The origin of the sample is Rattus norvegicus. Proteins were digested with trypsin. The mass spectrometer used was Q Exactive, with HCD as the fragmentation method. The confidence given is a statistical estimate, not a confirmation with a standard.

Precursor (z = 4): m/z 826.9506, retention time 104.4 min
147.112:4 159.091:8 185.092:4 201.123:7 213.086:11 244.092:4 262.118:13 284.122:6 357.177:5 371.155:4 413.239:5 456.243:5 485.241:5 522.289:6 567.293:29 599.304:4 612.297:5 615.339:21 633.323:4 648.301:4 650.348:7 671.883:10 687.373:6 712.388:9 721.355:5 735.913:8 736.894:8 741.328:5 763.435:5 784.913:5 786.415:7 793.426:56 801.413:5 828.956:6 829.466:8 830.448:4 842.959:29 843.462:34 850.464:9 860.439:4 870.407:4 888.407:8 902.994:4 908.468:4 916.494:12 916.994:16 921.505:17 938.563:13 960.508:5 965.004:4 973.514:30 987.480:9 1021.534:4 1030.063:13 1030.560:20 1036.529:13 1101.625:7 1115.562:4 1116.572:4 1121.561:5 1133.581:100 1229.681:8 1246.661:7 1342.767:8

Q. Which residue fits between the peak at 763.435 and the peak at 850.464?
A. Gap of 87.029 observed, consistent with residue mass 87.032 for serine (S).

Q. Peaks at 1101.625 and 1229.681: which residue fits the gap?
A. They sit 128.056 apart, and that matches glutamine (Q) (residue mass 128.059).

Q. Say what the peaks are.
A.
147.112	y1
522.289	y4
650.348	y5
763.435	y6
850.464	y7
921.505	y8
1036.529	y9
1133.581	y10
567.293	y10²⁺
1246.661	y11
712.388	b6
413.239	b7²⁺
938.563	b8
1101.625	b9
1229.681	b10
615.339	b10²⁺
1342.767	b11
671.883	b11²⁺
735.913	b12²⁺
793.426	b13²⁺
842.959	b14²⁺
916.494	b15²⁺
973.514	b16²⁺
1030.063	b17²⁺
633.323	y5-NH3
1115.562	y10-H2O
784.913	b13-NH3²⁺
965.004	b16-NH3²⁺
1021.534	b17-NH3²⁺
185.092	internal PD-CO
201.123	internal SL
213.086	internal PD
244.092	internal QD
262.118	internal FN
284.122	internal PDA
357.177	internal LQD
371.155	internal PDAS
456.243	internal LQDV
599.304	internal PINHH
612.297	internal PDASLQ
843.462	b14²⁺ isotope
916.994	b15²⁺ isotope
1030.560	b17²⁺ isotope
1116.572	y10-H2O isotope

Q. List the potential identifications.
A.
* LPINHHIIYQLQDVFNLLPDASLQEFVK (confidence 0.99)

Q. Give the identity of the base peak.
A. At m/z 1133.581 the ion is y10, which denotes the last 10 residues (PDASLQEFVK), charge 1+.

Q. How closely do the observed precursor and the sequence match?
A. The theoretical value, m/z 826.9487, yields a relative error of +2.3 ppm.

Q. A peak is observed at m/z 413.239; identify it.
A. The ion at m/z 413.239 is b7²⁺, corresponding to the first 7 residues (LPINHHI), charge 2+.

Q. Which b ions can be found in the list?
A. b6, b7, b8, b9, b10, b11, b12, b13, b14, b15, b16 and b17.